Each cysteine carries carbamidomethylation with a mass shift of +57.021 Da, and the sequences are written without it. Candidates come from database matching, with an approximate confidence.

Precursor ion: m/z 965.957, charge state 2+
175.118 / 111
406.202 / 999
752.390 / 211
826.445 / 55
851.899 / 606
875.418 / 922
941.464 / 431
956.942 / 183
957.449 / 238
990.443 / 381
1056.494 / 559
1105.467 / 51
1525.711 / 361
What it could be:
* ADLIEVANDDATYTTYR (prob. 70%)
Measured neutral mass: 1929.899 Da
Identified fragments:
mz,ion
175.12,y1
826.45,b8
875.42,y7
941.46,b9
956.94,precursor-18(2+)
957.45,precursor-17(2+)
990.44,y8
1056.49,b10
1105.47,y9

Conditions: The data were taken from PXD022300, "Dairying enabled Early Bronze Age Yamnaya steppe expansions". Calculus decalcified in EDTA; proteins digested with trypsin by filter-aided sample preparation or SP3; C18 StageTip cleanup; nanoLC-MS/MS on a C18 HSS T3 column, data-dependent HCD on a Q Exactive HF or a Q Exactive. enzyme=trypsin. Data acquired on Q Exactive HF.